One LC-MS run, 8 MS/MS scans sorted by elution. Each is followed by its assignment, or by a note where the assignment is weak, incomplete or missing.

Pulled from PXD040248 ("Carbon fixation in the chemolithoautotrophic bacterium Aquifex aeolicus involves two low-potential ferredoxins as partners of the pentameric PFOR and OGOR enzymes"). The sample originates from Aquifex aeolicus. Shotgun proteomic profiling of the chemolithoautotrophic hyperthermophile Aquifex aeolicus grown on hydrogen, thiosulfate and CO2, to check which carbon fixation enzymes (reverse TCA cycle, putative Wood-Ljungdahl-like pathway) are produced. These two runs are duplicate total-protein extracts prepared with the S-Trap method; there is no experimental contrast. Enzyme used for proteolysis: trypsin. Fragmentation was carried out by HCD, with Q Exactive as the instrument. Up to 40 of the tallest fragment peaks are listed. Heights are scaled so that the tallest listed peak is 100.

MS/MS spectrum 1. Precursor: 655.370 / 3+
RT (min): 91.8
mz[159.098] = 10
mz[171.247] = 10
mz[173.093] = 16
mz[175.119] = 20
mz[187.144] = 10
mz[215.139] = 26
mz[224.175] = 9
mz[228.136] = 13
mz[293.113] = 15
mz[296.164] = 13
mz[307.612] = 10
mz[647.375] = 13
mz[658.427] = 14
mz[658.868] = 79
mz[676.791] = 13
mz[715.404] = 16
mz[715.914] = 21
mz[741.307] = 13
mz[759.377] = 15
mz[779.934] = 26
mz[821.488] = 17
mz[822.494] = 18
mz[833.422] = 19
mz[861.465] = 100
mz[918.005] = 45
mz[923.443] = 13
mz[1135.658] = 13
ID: KLYELPSGSVIGTSSLRR selected as M+1
Confidence: 90%
Other possibilities: none
Chemical formula: C86H147N25O27 | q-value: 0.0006 | From protein: Porphobilinogen deaminase (hemC, O66621) | Taxon: Aquifex aeolicus | Order not fixed by the main ion series: P6-R17
What each peak is: 175.119 y1 | 224.175 b2-H2O | 293.113 int(YE) | 647.375 b5 | 658.868 y13(2+) | 715.404 y14(2+) | 779.934 y15(2+) | 861.465 y16(2+) | 918.005 y17(2+)

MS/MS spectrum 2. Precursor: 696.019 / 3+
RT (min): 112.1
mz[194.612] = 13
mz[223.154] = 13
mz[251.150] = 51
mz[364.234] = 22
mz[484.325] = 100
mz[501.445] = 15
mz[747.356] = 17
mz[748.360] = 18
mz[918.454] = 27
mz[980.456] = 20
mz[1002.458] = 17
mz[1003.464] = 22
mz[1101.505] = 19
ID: LHLIDTPGHVDFSYEVSR selected as M+1
Confidence: 90%
Other possibilities: none
Chemical formula: C94H141N25O29 | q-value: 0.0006 | From protein: Elongation factor 4 (lepA, O67618) | Taxon: Aquifex aeolicus | Order not fixed by the main ion series: L1-H2, I4-D5, T6-V10, D11-R18
What each peak is: 223.154 a2 | 251.150 b2 | 364.234 b3 | 747.356 y13(2+) | 1002.458 y8 | 1003.464 y8+i

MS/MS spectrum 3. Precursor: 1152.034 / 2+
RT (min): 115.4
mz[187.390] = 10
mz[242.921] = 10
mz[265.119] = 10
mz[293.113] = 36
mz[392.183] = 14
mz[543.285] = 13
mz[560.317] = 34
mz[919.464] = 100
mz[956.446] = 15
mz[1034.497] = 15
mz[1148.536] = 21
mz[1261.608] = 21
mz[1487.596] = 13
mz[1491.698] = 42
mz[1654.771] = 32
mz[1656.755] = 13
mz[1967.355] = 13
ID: YEVANAYTELNDPFDQKER selected as M+1
Confidence: 90%
Other possibilities: YEVAN[Deamidated]AYTELNDPFDQKER (5%)
Chemical formula: C101H148N26O36 | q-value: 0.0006 | From protein: Lysine--tRNA ligase (lysS, O67258) | Taxon: Aquifex aeolicus | Order not fixed by the main ion series: Y1-E2, A4-A6, T8-E9, P13-D15, Q16-R19
What each peak is for the leading candidate: 265.119 a2 | 293.113 b2 | 392.183 b3 | 543.285 y4-NH3 | 560.317 y4 | 919.464 y7 | 1034.497 y8 | 1148.536 y9 | 1261.608 y10 | 1491.698 y12 | 1654.771 y13

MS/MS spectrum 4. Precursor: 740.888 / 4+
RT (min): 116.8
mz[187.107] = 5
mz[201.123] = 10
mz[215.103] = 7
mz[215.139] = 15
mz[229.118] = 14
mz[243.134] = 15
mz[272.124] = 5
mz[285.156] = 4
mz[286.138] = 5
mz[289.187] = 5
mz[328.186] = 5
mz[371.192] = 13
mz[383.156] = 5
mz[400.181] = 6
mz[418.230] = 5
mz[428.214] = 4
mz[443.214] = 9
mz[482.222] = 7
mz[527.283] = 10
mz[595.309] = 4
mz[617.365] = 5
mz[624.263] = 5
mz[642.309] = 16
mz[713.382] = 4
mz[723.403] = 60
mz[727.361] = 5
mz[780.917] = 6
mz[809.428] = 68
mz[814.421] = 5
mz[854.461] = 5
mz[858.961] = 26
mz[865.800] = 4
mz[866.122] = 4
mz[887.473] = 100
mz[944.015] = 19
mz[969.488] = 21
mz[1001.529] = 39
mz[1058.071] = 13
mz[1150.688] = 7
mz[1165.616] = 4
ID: unassigned

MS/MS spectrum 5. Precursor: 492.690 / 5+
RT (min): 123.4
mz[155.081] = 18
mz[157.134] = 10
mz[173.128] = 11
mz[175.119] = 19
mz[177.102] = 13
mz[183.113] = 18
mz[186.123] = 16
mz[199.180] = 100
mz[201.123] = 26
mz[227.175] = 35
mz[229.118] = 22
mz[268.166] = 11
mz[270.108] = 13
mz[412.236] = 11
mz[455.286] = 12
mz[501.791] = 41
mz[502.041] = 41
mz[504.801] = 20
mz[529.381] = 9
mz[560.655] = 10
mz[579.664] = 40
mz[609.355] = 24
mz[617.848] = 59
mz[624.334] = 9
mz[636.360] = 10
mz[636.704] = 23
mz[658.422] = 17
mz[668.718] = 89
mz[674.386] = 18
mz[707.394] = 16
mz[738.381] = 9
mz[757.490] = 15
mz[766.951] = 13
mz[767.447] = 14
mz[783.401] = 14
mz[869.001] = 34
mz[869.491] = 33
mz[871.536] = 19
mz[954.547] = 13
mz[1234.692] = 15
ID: IILDPGIGFGKLPEHNVEILKR selected as M+1
Confidence: 99%
Other possibilities: none
Chemical formula: C114H188N30O30 | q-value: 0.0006 | From protein: Dihydropteroate synthase (folP, O67448) | Taxon: Aquifex aeolicus | Order not fixed by the main ion series: L3-D4, G10-K11, P13-E14, I19-K21
What each peak is: 155.081 int(PG) | 175.119 y1 | 186.123 int(GK) | 199.180 a2 | 201.123 int(LD-CO) | 227.175 b2 | 229.118 int(LD) | 268.166 int(PGI) | 270.108 int(DPG) | 412.236 y10(3+) | 455.286 b4 | 504.801 y8(2+) | 529.381 y4 | 560.655 y14(3+) | 579.664 y15(3+) | 609.355 b6 | 617.848 y10(2+) | 636.360 y17(3+) | 658.422 y5 | 668.718 y18(3+) | 674.386 y11(2+) | 757.490 y6 | 766.951 y13(2+) | 767.447 y13(2+)+i | 869.001 y15(2+) | 871.536 y7 | 1234.692 y10

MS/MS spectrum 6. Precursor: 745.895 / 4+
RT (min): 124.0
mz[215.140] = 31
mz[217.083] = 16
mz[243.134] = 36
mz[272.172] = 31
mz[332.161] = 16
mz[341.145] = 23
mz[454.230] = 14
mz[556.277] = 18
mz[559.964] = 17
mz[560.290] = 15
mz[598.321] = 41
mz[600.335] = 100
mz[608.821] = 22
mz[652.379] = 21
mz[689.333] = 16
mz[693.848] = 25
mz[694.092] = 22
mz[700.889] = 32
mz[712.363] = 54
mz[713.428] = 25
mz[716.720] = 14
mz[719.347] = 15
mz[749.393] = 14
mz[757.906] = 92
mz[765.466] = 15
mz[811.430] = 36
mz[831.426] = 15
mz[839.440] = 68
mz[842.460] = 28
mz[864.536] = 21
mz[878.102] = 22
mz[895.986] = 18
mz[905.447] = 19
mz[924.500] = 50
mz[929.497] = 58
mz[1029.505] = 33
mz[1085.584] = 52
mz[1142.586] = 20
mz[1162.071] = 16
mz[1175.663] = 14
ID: AHREVLLVGGMNPQNYLGVSELPQDIK selected as M+3
Confidence: 40%
Other possibilities: AHREVLLVGGMNPQN[Deamidated]YLGVSELPQDIK selected as M+2 (10%); AHREVLLVGGMN[Deamidated]PQNYLGVSELPQDIK selected as M+2 (5%); other (45%)
What each peak is for the leading candidate: 341.145 int(PQD) | 454.230 int(LPQD) | 600.335 y5 | 713.428 y6 | 842.460 y7 | 929.497 y8 | 1085.584 y10

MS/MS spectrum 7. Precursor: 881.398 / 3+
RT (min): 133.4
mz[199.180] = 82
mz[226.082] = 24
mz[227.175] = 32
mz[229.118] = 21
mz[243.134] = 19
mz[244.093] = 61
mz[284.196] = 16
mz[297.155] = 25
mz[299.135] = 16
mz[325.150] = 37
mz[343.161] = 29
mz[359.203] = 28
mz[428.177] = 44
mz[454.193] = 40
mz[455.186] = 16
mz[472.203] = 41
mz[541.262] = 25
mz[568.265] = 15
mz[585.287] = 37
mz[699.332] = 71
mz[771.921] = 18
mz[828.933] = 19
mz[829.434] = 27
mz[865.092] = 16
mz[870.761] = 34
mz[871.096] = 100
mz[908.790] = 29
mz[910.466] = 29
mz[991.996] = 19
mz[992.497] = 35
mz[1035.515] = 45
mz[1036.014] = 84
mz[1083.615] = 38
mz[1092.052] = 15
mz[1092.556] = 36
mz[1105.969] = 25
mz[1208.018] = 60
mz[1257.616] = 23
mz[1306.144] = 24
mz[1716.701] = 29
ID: ILGFSYDWDREIATC[Carbamidomethyl]DPEYYK selected as M+1
Confidence: 60%
Other possibilities: other (40%)
What each peak is: 199.180 a2 | 227.175 b2 | 284.196 b3 | 699.332 y5 | 1105.969 y17(2+) | 1208.018 y19(2+)

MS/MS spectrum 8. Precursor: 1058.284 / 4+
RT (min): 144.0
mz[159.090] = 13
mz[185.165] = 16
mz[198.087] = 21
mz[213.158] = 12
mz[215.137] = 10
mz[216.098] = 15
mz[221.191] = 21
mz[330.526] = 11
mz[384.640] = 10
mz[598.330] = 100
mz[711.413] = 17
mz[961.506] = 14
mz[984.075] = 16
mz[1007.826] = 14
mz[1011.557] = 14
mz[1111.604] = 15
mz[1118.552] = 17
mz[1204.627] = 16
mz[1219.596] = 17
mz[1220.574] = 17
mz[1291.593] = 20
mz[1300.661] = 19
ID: GSALGALQELEQN[Deamidated]SPGKWVESIKELLNAM[Oxidation]DEYIPTPQR selected as M+1
Confidence: 20%
Other possibilities: GSALGALQELEQNSPGKWVESIKELLN[Deamidated]AM[Oxidation]DEYIPTPQR selected as M+1 (20%); GSALGALQELEQNSPGKWVESIKELLNAM[Oxidation]DEYIPTPQR selected as M+2 (10%); GSALGALQ[Deamidated]ELEQNSPGKWVESIKELLNAM[Oxidation]DEYIPTPQR selected as M+1 (5%); other (45%)
What each peak is for the leading candidate: 159.090 imm(W) | 198.087 b3-H2O | 216.098 b3 | 598.330 y5 | 711.413 y6 | 1118.552 y9